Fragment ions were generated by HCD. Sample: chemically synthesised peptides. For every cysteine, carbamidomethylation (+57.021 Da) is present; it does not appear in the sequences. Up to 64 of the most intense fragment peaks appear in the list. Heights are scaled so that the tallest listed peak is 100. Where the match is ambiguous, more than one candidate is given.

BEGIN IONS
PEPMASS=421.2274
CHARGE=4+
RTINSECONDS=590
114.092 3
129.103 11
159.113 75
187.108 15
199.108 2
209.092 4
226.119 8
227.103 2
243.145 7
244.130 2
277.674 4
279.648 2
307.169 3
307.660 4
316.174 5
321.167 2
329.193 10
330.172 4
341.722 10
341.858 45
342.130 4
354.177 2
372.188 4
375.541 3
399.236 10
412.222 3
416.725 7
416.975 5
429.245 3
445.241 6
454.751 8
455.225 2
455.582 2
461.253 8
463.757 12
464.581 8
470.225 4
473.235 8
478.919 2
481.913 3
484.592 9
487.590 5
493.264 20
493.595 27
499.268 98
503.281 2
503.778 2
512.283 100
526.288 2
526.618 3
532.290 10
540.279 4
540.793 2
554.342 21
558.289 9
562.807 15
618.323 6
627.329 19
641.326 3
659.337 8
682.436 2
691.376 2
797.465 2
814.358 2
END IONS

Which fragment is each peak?
  159.113 a2
  187.108 b2
  199.108 internal-TP
  209.092 internal-PE-H2O
  227.103 internal-PE
  243.145 internal-NK
  244.130 internal-DK
  277.674 y5++
  279.648 b5++
  321.167 b6-H2O++
  329.193 y3
  330.172 b6++
  341.722 y6++
  341.858 y9+++
  342.130 internal-PED
  354.177 internal-NKE-H2O
  372.188 internal-NKE
  375.541 y10+++
  399.236 y7++
  412.222 b4-NH3
  416.725 precursor-H2O++++
  416.975 precursor-NH3++++
  429.245 b4
  454.751 y8-H2O++
  461.253 y12+++
  463.757 y8++
  470.225 internal-PEDK
  473.235 internal-NKET
  499.268 y13+++
  503.281 y9-H2O++
  503.778 y9-H2O++ 13C
  512.283 y9++
  532.290 y14+++
  540.279 b5-H2O
  554.342 y5
  558.289 b5
  562.807 y10++
  618.323 y11-H2O++
  627.329 y11++
  641.326 b6-H2O
  659.337 b6
  682.436 y6
  691.376 y12++
  797.465 y7

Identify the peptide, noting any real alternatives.
SVNKETPEDKPKPGR (near certain, 99%)